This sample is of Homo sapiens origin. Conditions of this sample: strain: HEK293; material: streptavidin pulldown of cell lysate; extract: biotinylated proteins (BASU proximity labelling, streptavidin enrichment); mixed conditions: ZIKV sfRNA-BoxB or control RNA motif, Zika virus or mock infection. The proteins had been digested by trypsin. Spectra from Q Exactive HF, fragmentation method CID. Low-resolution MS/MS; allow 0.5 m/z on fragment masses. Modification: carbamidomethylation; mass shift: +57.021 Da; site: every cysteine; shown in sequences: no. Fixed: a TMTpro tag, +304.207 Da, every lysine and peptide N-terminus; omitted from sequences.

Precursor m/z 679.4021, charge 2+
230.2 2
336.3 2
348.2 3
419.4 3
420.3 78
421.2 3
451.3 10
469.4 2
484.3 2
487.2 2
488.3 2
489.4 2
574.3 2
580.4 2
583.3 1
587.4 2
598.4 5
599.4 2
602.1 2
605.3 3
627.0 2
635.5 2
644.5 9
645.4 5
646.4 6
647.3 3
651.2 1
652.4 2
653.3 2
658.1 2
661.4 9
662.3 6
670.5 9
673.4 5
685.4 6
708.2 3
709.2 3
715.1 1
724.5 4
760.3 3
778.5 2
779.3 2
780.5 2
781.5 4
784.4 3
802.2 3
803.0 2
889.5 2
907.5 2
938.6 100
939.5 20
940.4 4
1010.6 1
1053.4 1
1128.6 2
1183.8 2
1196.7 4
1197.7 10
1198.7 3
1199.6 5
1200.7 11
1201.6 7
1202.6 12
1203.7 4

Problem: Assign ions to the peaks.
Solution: 451.3 is y(1), 598.4 is y(2), 685.4 is y(3), 784.4 is y(4), 938.6 is y(6), 420.3 is b(1), 574.3 is b(3), 673.4 is b(4), 760.3 is b(5), 907.5 is b(6), 580.4 is y(2)-H2O, 889.5 is b(6)-H2O, 670.5 is prec-H2O(2+), 421.2 is b(1) iso1, 599.4 is y(2) iso1, 939.5 is y(6) iso1

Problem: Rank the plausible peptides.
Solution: DPGVSFK
Certainty: 99%

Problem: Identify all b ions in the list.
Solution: b1, b3, b4, b5 and b6.